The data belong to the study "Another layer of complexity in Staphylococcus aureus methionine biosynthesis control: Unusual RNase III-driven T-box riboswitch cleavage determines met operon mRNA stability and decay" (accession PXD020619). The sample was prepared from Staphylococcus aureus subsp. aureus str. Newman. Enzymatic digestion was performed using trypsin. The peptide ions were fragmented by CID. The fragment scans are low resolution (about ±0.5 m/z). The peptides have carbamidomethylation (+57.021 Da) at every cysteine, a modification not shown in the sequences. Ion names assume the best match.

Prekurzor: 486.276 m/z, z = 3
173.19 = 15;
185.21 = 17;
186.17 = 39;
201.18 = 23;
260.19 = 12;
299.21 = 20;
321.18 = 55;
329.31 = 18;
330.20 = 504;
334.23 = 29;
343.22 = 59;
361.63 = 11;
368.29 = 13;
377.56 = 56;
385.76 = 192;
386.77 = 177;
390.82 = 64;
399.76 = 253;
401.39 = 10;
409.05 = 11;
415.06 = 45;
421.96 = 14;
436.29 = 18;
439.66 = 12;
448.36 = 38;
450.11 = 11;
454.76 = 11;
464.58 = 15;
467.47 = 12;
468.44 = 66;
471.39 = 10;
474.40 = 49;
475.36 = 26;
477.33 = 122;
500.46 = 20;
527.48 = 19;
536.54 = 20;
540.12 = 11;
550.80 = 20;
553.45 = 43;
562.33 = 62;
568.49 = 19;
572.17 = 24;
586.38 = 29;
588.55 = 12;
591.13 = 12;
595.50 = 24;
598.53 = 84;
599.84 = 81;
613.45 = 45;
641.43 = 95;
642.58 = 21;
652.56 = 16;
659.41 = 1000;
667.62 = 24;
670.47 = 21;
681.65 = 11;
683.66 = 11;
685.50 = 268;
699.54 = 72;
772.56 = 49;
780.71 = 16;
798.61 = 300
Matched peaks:
- y5, 562.33
- y6 +P, 659.41
- y6 2+, 330.20
- y7 +L, 772.56
- b2 +GK, 186.17
- b6, 586.38
- b7 +V, 685.50
- b8 +L, 798.61
- b8 2+, 399.76
- b9 2+ +P, 448.36
- y6-H2O, 641.43
- b5-NH3, 468.44
- b7-H2O 2+, 334.23
- b8-H2O 2+, 390.82
- y6-H2O isotope, 642.58
Peptide: GKTVVTVLPSNGER, probability 0.99
Chemical formula: C62H109N19O21
Theoretical neutral mass: 1455.8045 Da
Matched intensity: 63%
Cleavages seen: 5 of 13
Protein: Cysteine synthase (cysK, P63870)
Protein positions: 286-299
Order not shown by the fragments: G1-K2, T3-T6, S10-R14